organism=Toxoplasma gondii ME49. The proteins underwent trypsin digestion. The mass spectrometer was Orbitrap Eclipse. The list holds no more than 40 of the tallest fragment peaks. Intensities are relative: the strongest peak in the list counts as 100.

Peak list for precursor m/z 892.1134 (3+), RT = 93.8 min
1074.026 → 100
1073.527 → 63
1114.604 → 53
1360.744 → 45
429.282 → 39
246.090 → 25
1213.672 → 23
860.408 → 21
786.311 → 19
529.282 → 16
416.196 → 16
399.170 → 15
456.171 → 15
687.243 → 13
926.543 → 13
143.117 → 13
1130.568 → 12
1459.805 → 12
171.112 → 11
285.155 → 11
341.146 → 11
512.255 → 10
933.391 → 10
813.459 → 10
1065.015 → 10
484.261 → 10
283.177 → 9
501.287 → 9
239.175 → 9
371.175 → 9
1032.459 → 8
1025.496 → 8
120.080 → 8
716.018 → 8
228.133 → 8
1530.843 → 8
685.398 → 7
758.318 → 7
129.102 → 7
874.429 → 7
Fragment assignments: y19++ isotope 1074.026 | y19++ 1073.527 | y10+ 1114.604 | y12+ 1360.744 | y4+ 429.282 | internal MN 246.090 | y11+ 1213.672 | b5+ 529.282 | b4+ 416.196 | b4-NH3+ 399.170 | internal PNED 456.171 | internal PNEDC(+57.02)A 687.243 | y8+ 926.543 | a2+ 143.117 | y13+ 1459.805 | b2+ 171.112 | internal PNE 341.146 | b5-NH3+ 512.255 | y7+ 813.459 | y19-NH3++ 1065.015 | internal PGK 283.177 | a5+ 501.287 | imm(F) 120.080 | internal NL 228.133 | y14+ 1530.843 | y6+ 685.398 | y1-H2O+ 129.102
Top candidate: GIMNLPNEDC(+57.02)AVFVGMLQQQPGKK
ID confidence: 99%
Modifications: carbamidomethylation on C10
Monoisotopic mass: 2673.3077 Da
Precursor mass error: +4.0 ppm
Share of listed intensity explained: 80%
Bond coverage: 12 of 23
Measured neutral mass: 2673.318 Da
Residues the ladder does not order: G1-I2, M3-N4, P6-C10, G15-M16, P21-K24